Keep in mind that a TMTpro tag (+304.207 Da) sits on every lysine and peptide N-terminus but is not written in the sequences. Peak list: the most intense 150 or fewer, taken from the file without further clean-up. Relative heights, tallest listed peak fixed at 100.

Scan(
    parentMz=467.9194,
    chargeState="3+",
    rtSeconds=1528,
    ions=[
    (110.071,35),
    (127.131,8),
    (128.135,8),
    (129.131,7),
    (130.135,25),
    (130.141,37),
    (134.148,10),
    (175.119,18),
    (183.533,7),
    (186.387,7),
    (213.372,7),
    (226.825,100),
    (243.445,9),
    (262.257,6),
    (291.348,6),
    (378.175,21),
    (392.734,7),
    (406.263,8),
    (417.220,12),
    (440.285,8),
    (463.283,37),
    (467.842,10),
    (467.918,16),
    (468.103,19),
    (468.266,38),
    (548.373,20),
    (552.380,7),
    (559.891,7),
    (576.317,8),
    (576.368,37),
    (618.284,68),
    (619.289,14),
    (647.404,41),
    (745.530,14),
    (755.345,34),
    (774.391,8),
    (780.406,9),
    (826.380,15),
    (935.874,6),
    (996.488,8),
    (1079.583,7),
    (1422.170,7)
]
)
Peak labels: 175.119: y1 | 618.284: y5 | 755.345: y6 | 378.175: y6^2 | 826.380: y7 | 996.488: y9 | 406.263: b1 | 463.283: b2 | 576.368: b3 | 647.404: b4 | 392.734: b5^2 | 548.373: a3 | 467.918: precursor^3 | 110.071: imm H | 127.131: tag reporter | 128.135: tag reporter | 129.131: tag reporter | 130.135: tag reporter | 130.141: tag reporter | 134.148: tag reporter | 619.289: y5 M+1
Plausible peptides:
#1 TGIAHGEQER: 0.99
Modifications: only the fixed ones
Precursor mass error: +2.2 ppm
Cleavage: one end was not made by the enzyme
Order taken from the database: G6-E9

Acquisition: Digestion enzyme: trypsin. Source instrument: Orbitrap Fusion Lumos.